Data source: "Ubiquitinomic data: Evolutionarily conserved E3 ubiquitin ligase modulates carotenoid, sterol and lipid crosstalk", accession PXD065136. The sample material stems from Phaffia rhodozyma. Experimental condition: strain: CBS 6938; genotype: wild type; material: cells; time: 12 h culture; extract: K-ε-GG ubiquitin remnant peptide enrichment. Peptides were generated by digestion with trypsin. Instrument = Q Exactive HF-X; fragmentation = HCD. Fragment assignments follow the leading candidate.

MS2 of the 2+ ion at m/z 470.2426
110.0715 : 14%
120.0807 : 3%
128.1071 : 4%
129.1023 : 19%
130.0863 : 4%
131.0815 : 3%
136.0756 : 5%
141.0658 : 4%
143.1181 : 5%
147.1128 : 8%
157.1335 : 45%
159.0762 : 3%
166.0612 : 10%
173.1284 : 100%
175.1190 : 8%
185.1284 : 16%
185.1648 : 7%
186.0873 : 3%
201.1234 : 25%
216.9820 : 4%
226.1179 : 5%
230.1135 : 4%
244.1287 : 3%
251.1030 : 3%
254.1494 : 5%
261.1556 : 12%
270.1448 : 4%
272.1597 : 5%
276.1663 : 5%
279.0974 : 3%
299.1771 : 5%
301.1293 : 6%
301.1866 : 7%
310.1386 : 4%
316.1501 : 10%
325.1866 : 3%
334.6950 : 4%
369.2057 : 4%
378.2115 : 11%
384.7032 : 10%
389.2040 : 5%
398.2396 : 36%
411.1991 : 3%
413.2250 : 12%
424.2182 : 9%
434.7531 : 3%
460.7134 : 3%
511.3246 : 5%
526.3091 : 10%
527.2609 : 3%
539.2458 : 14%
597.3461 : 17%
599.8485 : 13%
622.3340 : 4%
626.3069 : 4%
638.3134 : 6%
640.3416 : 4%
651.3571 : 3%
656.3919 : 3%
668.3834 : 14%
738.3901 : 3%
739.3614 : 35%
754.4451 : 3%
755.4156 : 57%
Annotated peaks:
  147.1128 y1+ +K
  261.1556 y2+ +N
  424.2182 y3+ +Y
  539.2458 y4+ +D
  638.3134 y5+ +V
  739.3614 y6+ +T
  201.1234 b2+ +TV
  129.1023 y1-H2O+
  130.0863 y1-NH3+
  244.1287 y2-NH3+
  173.1284 a2+
  316.1501 int TVD
  136.0756 imm(Y)
Candidate: TVTVDYNK
Confidence in the match: very high
Modifications: none; Calculated monoisotopic mass: 938.4709 Da; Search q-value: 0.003; From protein: 3,4-dihydroxy-2-butanone 4-phosphate synthase (A0A0F7SWT6); Protein's organism: Phaffia rhodozyma; Residues whose order the peaks leave open: T1-V2